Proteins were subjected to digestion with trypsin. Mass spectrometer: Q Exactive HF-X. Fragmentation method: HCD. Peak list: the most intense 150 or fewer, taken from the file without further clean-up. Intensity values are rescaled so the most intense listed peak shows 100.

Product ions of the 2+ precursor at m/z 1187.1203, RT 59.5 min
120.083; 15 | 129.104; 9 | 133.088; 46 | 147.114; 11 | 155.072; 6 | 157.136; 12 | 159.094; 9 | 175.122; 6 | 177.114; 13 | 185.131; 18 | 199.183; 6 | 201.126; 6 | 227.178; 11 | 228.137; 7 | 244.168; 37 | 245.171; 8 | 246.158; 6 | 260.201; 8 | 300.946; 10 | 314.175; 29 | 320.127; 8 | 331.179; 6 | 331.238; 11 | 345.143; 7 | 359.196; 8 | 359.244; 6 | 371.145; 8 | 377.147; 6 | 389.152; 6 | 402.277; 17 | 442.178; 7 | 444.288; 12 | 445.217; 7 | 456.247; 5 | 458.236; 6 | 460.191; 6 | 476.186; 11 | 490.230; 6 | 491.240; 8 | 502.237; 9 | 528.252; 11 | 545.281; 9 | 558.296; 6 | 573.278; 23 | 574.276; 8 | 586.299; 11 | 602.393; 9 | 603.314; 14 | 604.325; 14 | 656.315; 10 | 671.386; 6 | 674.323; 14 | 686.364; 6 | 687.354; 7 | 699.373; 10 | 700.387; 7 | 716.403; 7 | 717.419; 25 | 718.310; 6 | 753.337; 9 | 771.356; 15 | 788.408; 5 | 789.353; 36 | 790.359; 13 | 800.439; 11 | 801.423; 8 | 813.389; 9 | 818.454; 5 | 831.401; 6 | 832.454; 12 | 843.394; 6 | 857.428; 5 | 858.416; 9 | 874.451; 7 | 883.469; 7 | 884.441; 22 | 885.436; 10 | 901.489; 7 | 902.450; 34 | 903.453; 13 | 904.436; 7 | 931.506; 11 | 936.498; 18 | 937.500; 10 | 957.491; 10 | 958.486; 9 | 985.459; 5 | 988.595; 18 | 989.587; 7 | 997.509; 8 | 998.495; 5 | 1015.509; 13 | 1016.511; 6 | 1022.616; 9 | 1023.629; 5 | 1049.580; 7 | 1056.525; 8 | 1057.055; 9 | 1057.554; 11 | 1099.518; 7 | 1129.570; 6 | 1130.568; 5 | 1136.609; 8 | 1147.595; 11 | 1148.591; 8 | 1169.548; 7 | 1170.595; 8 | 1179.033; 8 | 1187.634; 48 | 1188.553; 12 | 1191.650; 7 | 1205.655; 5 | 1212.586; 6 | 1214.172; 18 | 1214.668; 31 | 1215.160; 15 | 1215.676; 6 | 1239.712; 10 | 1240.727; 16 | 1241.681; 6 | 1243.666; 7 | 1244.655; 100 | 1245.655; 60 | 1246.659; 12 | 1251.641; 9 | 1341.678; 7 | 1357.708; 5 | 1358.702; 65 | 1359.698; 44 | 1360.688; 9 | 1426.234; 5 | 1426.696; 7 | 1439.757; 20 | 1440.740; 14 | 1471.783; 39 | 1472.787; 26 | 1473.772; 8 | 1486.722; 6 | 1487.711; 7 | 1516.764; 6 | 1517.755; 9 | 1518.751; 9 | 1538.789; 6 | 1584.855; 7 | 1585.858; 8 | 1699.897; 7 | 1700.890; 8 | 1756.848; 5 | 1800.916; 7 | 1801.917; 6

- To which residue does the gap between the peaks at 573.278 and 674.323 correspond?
  The residue mass of threonine (T) is 101.048, which matches the gap of 101.045.

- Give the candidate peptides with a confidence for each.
  ALEMGATDIINPSQ(deam)VDDTVAAIK [95%]

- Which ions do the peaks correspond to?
  y1 at 147.114 | y2 at 260.201 | y3 at 331.238 | y4 at 402.277 | y6 at 602.393 | y7 at 717.419 | y8 at 832.454 | y11 at 1147.595 | y12 at 1244.655 | y13 at 1358.702 | y14 at 1471.783 | y15 at 1584.855 | y16 at 1699.897 | y18++ at 936.498 | b2 at 185.131 | b3 at 314.175 | b4 at 445.217 | b5 at 502.237 | b6 at 573.278 | b7 at 674.323 | b8 at 789.353 | b9 at 902.450 | b11 at 1129.570 | y1-H2O at 129.104 | y7-NH3 at 700.387 | y13-NH3 at 1341.678 | b7-H2O at 656.315 | b9-H2O at 884.441 | b10-H2O at 997.509 | a2 at 157.136 | a6 at 545.281 | int. II-CO at 199.183 | int. TV at 201.126 | int. II at 227.178 | int. IN at 228.137 | int. GATD at 345.143 | int. EMGA at 389.152 | int. DIIN at 456.247 | b6 iso1 at 574.276 | b8 iso1 at 790.359 | b9 iso1 at 903.453 | b11 iso1 at 1130.568 | y11 iso1 at 1148.591 | y12 iso1 at 1245.655 | y12 iso2 at 1246.659 | y13 iso1 at 1359.698 | y14 iso1 at 1472.787 | y15 iso1 at 1585.858 | y16 iso1 at 1700.890

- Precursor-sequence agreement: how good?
  Calculation gives m/z 1187.0963, hence an error of +20.2 ppm.

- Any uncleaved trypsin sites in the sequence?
  Missed cleavages: none.